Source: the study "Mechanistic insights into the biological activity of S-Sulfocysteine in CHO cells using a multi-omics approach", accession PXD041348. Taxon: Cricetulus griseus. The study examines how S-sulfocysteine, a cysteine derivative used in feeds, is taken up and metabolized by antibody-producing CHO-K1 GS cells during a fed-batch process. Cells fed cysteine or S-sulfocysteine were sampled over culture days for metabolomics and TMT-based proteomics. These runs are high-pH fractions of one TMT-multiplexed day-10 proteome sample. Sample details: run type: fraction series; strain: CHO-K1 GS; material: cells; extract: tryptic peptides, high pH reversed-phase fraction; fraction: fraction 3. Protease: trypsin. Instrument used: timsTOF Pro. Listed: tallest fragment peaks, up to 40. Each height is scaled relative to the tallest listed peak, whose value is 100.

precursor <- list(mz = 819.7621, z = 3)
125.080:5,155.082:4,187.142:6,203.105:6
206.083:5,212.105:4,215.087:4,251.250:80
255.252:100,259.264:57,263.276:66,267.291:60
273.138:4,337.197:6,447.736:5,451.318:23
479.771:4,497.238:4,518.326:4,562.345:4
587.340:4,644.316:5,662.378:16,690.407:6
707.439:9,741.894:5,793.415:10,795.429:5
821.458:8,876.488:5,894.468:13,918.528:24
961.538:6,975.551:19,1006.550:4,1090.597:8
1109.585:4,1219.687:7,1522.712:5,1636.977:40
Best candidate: [TMTpro]-NVSGMTLTENMGPNQQK[TMTpro]
Certainty: 0.99
Next best: none
Mods: a TMTpro tag on the N-terminus and a TMTpro tag on K17
Elemental formula: C90[13C]14H175N25[15N]4O34S2
Calculated mass: 2456.2649 Da
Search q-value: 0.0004
Residues whose order the peaks leave open: N1-V2, S3-G4, L7-M11, P13-N14
Peaks accounted for: y5 918.528; y1 451.318; y6 975.551; b4 662.378; b6 894.468; b5 793.415; y3 707.439; b8-18 1090.597; y3-17 690.407; b12-17 1522.712; b3-18 587.340; y6-17^2 479.771; y2-17 562.345; b2 518.326